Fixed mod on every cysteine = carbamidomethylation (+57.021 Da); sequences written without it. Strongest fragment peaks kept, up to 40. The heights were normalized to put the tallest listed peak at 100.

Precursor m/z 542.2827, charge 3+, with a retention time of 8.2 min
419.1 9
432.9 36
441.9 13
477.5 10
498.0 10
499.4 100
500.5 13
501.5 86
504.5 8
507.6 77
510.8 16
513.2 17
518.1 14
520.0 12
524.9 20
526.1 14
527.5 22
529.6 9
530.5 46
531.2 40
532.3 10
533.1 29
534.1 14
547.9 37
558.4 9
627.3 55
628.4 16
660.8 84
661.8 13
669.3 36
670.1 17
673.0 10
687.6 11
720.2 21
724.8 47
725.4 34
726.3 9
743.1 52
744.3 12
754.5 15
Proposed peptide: RESGKPVQPDPEKAS
Est. probability: 99%
Modified residues: none; Monoisotopic mass: 1623.8216 Da; Share of listed intensity explained: 28%; Protein match: Glycoside hydrolase family 57 (Amuc_1868, B2UN71); Location: 381-395; Precursor neutral mass: 1623.826 Da; Order taken from the database: R1-Q8, P9-D10, P11-E12, A14-S15
Fragment annotation:
531.2 y5
743.1 y7
441.9 b8++
547.9 b10++
660.8 b12++
724.8 b13++
513.2 y5-H2O
532.3 y5 isotope
744.3 y7 isotope

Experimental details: Biological source: Akkermansia muciniphila ATCC BAA-835. Recorded for this sample: strain: Muc T (ATCC BAA-835); material: cells; genotype: wild type; medium: basal medium with 0.5% purified mucin; time: 15 h. Proteolysis was carried out with trypsin. Instrument and fragmentation method: LTQ Orbitrap, CID. Fragment m/z values are accurate only to about 0.5.